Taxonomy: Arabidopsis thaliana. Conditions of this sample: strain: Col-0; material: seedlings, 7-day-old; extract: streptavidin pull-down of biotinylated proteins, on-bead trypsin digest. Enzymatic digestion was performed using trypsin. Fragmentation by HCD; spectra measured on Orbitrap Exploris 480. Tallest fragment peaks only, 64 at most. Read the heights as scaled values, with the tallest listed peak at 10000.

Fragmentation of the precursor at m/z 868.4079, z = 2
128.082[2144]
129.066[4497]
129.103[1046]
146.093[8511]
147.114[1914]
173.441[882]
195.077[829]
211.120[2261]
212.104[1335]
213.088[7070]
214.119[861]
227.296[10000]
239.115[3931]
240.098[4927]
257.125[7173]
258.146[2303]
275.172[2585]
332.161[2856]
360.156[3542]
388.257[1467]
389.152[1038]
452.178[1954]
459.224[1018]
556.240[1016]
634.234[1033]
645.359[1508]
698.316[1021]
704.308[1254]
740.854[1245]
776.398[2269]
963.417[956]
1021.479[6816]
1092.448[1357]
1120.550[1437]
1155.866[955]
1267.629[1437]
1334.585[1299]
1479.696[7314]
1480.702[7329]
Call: QQPDFVNMMQEIQK
Estimated confidence: 99%
Other candidates: none
Formula: C74H118N20O24S2 | Monoisotopic mass: 1734.8069 Da | Precursor mass error: -3.3 ppm | Share of listed intensity explained: 63% | Bond coverage: 9 of 13 | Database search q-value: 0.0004 | Neutral mass: 1734.801 Da
Peaks accounted for: 147.11: y1 +K; 275.17: y2 +Q; 388.26: y3 +I; 645.36: y5 +QE; 776.40: y6 +M; 1021.48: y8 +NM; 1120.55: y9 +V; 1267.63: y10 +F; 1479.70: y12 +PD; 257.13: b2 +QQ; 129.10: y1-H2O; 258.15: y2-NH3; 239.12: b2-H2O; 240.10: b2-NH3; 452.18: b4-NH3; 698.32: b6-NH3; 213.09: int. PD; 214.12: int. VN; 360.16: int. PDF; 389.15: int. MQE; 459.22: int. PDFV; 704.31: int. PDFVNM; 1480.70: y12 iso1